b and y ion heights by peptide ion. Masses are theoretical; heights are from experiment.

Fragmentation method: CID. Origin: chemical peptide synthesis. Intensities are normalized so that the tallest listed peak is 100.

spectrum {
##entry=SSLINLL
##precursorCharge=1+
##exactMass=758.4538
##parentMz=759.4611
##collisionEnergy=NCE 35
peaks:
(359.229 4%) <y_3>
(401.239 7%) <b_4>
(472.313 4%) <y_4>
(515.282 22%) <b_5>
(585.397 3%) <y_5>
(628.366 100%) <b_6>
}

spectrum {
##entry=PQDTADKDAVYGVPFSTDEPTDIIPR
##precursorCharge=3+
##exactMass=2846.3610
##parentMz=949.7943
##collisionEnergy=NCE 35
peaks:
(272.172 2%) <y_2>
(341.146 2%) <b_3>
(385.256 6%) <y_3>
(498.340 5%) <y_4>
(513.230 4%) <b_5>
(602.778 1%) <b_11 2+>
(613.367 2%) <y_5>
(622.312 5%) <y_11 2+>
(628.257 9%) <b_6>
(631.288 12%) <b_12 2+>
(680.823 24%) <b_13 2+>
(695.846 1%) <y_12 2+>
(729.349 2%) <b_14 2+>
(744.372 100%) <y_13 2+>
(756.352 3%) <b_7>
(793.907 7%) <y_14 2+>
(802.883 3%) <b_15 2+>
(811.467 23%) <y_7>
(822.417 3%) <y_15 2+>
(846.399 4%) <b_16 2+>
(871.379 3%) <b_8>
(896.923 4%) <b_17 2+>
(903.949 6%) <y_16 2+>
(940.510 9%) <y_8>
(942.416 1%) <b_9>
(1018.958 11%) <b_19 2+>
(1041.485 12%) <b_10>
(1046.515 1%) <y_19 2+>
(1055.537 10%) <y_9>
(1110.563 5%) <y_20 2+>
(1118.008 1%) <b_21 2+>
(1156.584 10%) <y_10>
(1168.076 2%) <y_21 2+>
(1175.521 5%) <b_22 2+>
(1203.595 1%) <y_22 2+>
(1204.548 8%) <b_11>
(1232.064 8%) <b_23 2+>
(1243.616 12%) <y_11>
(1254.119 2%) <y_23 2+>
(1261.570 4%) <b_12>
(1288.606 13%) <b_24 2+>
(1311.632 5%) <y_24 2+>
(1360.638 59%) <b_13>
(1390.685 4%) <y_12>
(1487.738 47%) <y_13>
(1643.828 2%) <y_15>
}

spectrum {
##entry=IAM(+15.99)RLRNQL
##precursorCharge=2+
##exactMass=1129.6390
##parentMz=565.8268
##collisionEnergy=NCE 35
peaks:
(185.128 3%) <b_2>
(260.160 2%) <y_2>
(374.203 3%) <y_3>
(379.229 2%) <b_6 2+>
(400.248 5%) <y_6 2+>
(436.250 12%) <b_7 2+>
(473.766 5%) <y_7 2+>
(488.265 5%) <b_4>
(500.279 28%) <b_8 2+>
(509.285 100%) <y_8 2+>
(530.305 8%) <y_4>
(601.349 3%) <b_5>
(643.389 10%) <y_5>
(757.450 3%) <b_6>
(799.490 1%) <y_6>
}

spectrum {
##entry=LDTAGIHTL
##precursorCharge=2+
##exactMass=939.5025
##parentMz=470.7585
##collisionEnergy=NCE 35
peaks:
(229.118 75%) <b_2>
(233.150 11%) <y_2>
(242.150 34%) <y_4 2+>
(270.661 7%) <y_5 2+>
(306.179 2%) <y_6 2+>
(330.166 22%) <b_3>
(354.687 6%) <b_7 2+>
(356.703 80%) <y_7 2+>
(370.208 54%) <y_3>
(401.203 19%) <b_4>
(405.211 100%) <b_8 2+>
(414.217 47%) <y_8 2+>
(458.225 12%) <b_5>
(483.293 11%) <y_4>
(540.314 76%) <y_5>
(571.309 27%) <b_6>
(611.351 30%) <y_6>
(708.367 7%) <b_7>
(712.399 82%) <y_7>
(809.415 28%) <b_8>
(827.426 11%) <y_8>
}

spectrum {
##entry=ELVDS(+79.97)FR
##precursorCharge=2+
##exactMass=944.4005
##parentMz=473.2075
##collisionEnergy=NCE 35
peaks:
(175.119 15%) <y_1>
(243.134 10%) <b_2>
(302.610 1%) <y_4 2+>
(322.187 15%) <y_2>
(342.202 4%) <b_3>
(352.144 74%) <y_5 2+>
(408.686 1%) <y_6 2+>
(457.229 6%) <b_4>
(489.186 32%) <y_3>
(604.213 100%) <y_4>
(624.228 1%) <b_5>
(703.281 25%) <y_5>
(771.296 2%) <b_6>
(816.365 1%) <y_6>
}

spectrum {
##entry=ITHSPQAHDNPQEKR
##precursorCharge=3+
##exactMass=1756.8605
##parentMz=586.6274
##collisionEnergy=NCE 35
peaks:
(175.119 3%) <y_1>
(215.139 5%) <b_2>
(303.214 32%) <y_2>
(329.188 5%) <y_5 2+>
(352.198 18%) <b_3>
(386.209 39%) <y_6 2+>
(436.722 5%) <b_8 2+>
(439.230 18%) <b_4>
(494.236 5%) <b_9 2+>
(547.771 8%) <y_9 2+>
(551.257 21%) <b_10 2+>
(560.315 8%) <y_4>
(657.368 16%) <y_5>
(660.326 84%) <y_11 2+>
(663.813 3%) <b_12 2+>
(703.842 82%) <y_12 2+>
(728.334 45%) <b_13 2+>
(735.378 3%) <b_7>
(771.411 13%) <y_6>
(772.372 100%) <y_13 2+>
(792.382 16%) <b_14 2+>
(822.896 8%) <y_14 2+>
(886.438 5%) <y_7>
(987.464 5%) <b_9>
(1101.507 5%) <b_10>
}